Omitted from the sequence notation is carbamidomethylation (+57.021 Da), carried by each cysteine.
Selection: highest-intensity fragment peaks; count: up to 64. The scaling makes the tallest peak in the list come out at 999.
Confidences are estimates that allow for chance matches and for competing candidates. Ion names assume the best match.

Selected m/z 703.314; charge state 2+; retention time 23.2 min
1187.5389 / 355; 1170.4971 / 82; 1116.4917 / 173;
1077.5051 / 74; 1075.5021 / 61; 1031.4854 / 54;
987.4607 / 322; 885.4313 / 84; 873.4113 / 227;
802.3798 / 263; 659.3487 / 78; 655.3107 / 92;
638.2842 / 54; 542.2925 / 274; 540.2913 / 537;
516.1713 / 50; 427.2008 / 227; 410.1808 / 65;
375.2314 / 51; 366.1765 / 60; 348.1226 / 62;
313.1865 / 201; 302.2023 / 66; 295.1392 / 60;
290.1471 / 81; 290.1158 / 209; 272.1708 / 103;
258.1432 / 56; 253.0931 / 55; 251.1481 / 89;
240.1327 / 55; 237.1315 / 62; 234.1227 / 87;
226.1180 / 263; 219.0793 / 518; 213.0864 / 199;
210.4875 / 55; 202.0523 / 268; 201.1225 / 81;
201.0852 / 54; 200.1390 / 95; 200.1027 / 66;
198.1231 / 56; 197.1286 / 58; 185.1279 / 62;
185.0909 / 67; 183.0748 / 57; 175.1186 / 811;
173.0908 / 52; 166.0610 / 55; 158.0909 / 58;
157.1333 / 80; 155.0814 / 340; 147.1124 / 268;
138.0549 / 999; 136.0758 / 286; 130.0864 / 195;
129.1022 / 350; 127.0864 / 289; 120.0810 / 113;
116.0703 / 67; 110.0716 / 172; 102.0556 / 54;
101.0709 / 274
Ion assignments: 175.1186 (y1) | 290.1471 (y2) | 427.2008 (y3) | 540.2913 (y4) | 655.3107 (y5) | 802.3798 (y6) | 873.4113 (y7) | 987.4607 (y8) | 1187.5389 (y10) | 219.0793 (b2) | 290.1158 (b3) | 1116.4917 (b10) | 158.0909 (y1-NH3) | 410.1808 (y3-NH3) | 638.2842 (y5-NH3) | 1170.4971 (y10-NH3) | 155.0814 (b2-CH4SO) | 226.1180 (b3-CH4SO) | 516.1713 (b5-NH3) | 173.0908 (int. AE-CO) | 183.0748 (int. AE-H2O) | 201.0852 (int. AE) | 251.1481 (int. IH) | 253.0931 (int. HD) | 348.1226 (int. M(ox)AE) | 366.1765 (int. DIH) | 102.0556 (Imm-E) | 110.0716 (Imm-H) | 120.0810 (Imm-F)
Sequence: AM(ox)AENAFDIHDR
Estimated probability: 0.99
Not ruled out: none
Molecular formula: C58H88N18O21S

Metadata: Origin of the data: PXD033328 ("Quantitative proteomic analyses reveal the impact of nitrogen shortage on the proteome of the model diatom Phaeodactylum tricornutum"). The biological material was derived from Phaeodactylum tricornutum. Recorded for this sample: strain: Pt1 CCMP2561; material: cells; time: 7 days. Digest: trypsin. Fragment spectra were generated by HCD and measured on Q Exactive HF.